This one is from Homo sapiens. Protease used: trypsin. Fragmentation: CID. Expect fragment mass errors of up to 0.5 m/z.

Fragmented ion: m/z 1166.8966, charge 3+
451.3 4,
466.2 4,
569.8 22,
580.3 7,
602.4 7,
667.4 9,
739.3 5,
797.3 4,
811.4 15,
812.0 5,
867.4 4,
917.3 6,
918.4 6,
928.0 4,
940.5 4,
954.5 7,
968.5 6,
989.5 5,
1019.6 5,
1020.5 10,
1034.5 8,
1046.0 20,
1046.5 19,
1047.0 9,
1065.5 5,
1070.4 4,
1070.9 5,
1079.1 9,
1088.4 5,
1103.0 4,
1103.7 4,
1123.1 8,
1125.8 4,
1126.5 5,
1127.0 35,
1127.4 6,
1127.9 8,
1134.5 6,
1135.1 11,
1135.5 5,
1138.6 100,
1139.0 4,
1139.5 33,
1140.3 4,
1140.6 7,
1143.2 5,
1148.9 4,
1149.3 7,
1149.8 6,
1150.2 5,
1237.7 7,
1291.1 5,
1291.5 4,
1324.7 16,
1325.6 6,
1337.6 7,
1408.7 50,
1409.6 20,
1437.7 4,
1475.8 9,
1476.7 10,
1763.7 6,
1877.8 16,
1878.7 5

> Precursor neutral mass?
Using (m/z − 1.00728) × 3, the mass is 3497.668 Da.

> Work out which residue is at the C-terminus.
K (lysine).

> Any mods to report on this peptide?
Yes. To be listed: a TMTpro tag on the N-terminus, carbamidomethylation on C9 and a TMTpro tag on K29.

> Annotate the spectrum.
451.3 = y1 | 569.8 = y8 2+ | 580.3 = y2 | 602.4 = b3 | 667.4 = y3 | 811.4 = y13 2+ | 867.4 = y5 | 918.4 = b6 | 954.5 = y6 | 1034.5 = a8 | 1046.0 = y18 2+ | 1079.1 = b19-H2O 2+ | 1138.6 = y8 | 1139.0 = y20 2+ | 1237.7 = y9 | 1291.1 = y23 2+ | 1324.7 = y10 | 1325.6 = y10 M+1 | 1337.6 = b10 | 1408.7 = b11 | 1409.6 = b11 M+1 | 1437.7 = y11 | 1763.7 = b15 | 1877.8 = b16 | 1878.7 = b16 M+1

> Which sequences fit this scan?
* [TMTpro]-SPISDNSGC[Carbamidomethyl]DAPGNSNPSLSVPSSAESEK[TMTpro]: 99%